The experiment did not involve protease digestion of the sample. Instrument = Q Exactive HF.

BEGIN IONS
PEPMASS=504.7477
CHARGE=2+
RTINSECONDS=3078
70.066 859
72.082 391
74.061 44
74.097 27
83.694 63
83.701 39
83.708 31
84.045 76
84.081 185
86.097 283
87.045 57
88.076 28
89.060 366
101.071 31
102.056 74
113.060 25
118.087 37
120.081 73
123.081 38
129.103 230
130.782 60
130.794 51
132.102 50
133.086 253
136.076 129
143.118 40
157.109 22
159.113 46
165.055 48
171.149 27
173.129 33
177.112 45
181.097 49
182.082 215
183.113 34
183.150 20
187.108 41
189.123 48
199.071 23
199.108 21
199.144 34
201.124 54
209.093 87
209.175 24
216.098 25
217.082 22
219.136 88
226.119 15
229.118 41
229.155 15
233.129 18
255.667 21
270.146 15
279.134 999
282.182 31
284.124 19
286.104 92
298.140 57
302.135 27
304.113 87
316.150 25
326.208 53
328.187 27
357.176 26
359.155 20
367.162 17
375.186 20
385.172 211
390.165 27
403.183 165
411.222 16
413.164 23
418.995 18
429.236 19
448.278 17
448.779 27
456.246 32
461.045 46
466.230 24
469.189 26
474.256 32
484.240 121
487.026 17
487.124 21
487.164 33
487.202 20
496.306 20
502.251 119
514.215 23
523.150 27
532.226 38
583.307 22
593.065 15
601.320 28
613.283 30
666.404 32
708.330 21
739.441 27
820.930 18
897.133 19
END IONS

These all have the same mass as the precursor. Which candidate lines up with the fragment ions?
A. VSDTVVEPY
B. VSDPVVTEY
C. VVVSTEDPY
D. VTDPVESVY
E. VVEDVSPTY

Choice A, VSDTVVEPY.

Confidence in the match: 99%
Fragment ions: 279.134 -> y2; 70.066 -> Imm-P; 72.082 -> Imm-V; 182.082 -> y1; 385.172 -> b4-18; 403.183 -> b4; 136.076 -> Imm-Y; 484.240 -> b5-18; 502.251 -> b5; 286.104 -> int SDT-18; 304.113 -> int SDT; 84.045 -> Imm-E-18; 102.056 -> Imm-E; 298.140 -> int DTV-18; 201.124 -> int TV; 159.113 -> a2; 74.061 -> Imm-T; 229.118 -> int VE; 187.108 -> b2; 183.113 -> int TV-18; 199.144 -> int VV; 173.129 -> int TV-28; 474.256 -> a5; 601.320 -> b6; 302.135 -> b3; 328.187 -> int VVE; 171.149 -> int VV-28; 390.165 -> y3-18; 316.150 -> int DTV; 199.071 -> int DT-18; 217.082 -> int DT; 583.307 -> b6-18; 375.186 -> a4; 429.236 -> int TVVE; 284.124 -> b3-18